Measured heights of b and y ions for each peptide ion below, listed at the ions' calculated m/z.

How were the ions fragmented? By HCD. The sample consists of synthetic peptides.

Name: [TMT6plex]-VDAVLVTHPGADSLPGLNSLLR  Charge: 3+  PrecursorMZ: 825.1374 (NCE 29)
175.119   130 (y1)
329.239   60 (b1)
435.264   30 (y8^2+)
444.266   120 (b2)
515.303   60 (b3)
532.819   240 (b8^2+)
609.856   70 (b10^2+)
614.371   230 (b4)
645.374   100 (b11^2+)
702.888   250 (b12^2+)
705.391   519 (y14^2+)
727.455   360 (b5)
746.404   150 (b13^2+)
772.468   90 (y7)
773.920   110 (y15^2+)
802.946   280 (b14^2+)
826.524   370 (b6)
869.520   979 (y8)
927.571   719 (b7)
982.604   100 (y9)
1064.630   230 (b8)
1069.636   290 (y10)
1150.147   60 (b21^2+)
1184.663   140 (y11)
1255.700   80 (y12)
1312.722   180 (y13)
1409.775   999 (y14)

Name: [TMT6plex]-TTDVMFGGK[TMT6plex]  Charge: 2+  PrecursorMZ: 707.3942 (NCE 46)
331.218   150 (b1)
376.276   70 (y1)
432.266   70 (b2)
433.297   60 (y2)
490.319   140 (y3)
547.292   999 (b3)
637.387   80 (y4)
646.361   170 (b4)
768.428   40 (y5)
777.401   70 (b5)
867.496   20 (y6)

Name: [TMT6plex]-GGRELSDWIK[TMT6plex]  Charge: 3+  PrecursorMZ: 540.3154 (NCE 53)
250.661   330 (b3^2+)
287.192   180 (b1)
315.182   100 (b4^2+)
344.213   250 (b2)
371.724   20 (b5^2+)
376.276   999 (y1)
415.240   90 (b6^2+)
472.754   749 (b7^2+)
489.360   420 (y2)
500.314   60 (b3)
629.357   40 (b4)
675.439   120 (y3)
829.473   40 (b6)
877.498   20 (y5)
944.500   200 (b7)
1130.579   10 (b8)

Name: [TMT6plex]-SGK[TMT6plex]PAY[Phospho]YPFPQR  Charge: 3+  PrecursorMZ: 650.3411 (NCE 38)
175.119   709 (y1)
303.178   50 (y2)
317.202   150 (b1)
322.679   30 (y5^2+)
366.244   639 (b3^2+)
374.224   80 (b2)
400.230   999 (y3)
414.771   20 (b4^2+)
450.289   300 (b5^2+)
547.299   50 (y4)
571.804   460 (b6^2+)
609.771   40 (y9^2+)
644.352   729 (y5)
653.336   969 (b7^2+)
701.862   90 (b8^2+)
731.482   80 (b3)
775.396   450 (b9^2+)
788.400   40 (y10^2+)
807.415   130 (y6)
816.910   80 (y11^2+)
887.952   170 (b11^2+)
1050.444   60 (y7)
1121.482   40 (y8)
1218.534   280 (y9)
1305.664   30 (b7)

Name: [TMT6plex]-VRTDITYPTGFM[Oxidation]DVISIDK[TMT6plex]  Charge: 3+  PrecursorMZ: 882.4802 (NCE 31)
329.239   40 (b1)
351.211   140 (b4^2+)
376.276   500 (y1)
402.755   10 (y5^2+)
407.753   20 (b5^2+)
458.277   50 (b6^2+)
491.303   350 (y2)
539.808   160 (b7^2+)
583.320   10 (y8^2+)
588.335   60 (b8^2+)
604.387   250 (y3)
638.859   70 (b9^2+)
667.369   120 (b10^2+)
691.419   999 (y4)
701.414   90 (b4)
740.904   150 (b11^2+)
784.416   140 (y12^2+)
804.503   729 (y5)
814.421   100 (b12^2+)
865.947   40 (y13^2+)
871.935   599 (b13^2+)
903.571   170 (y6)
915.546   90 (b6)
921.469   340 (b14^2+)
978.011   190 (b15^2+)
1018.598   180 (y7)
1021.527   70 (b16^2+)
1078.609   360 (b7)
1135.582   30 (b18^2+)
1165.634   50 (y8)
1276.710   80 (b9)
1333.731   80 (b10)
1369.724   30 (y10)
1480.800   40 (b11)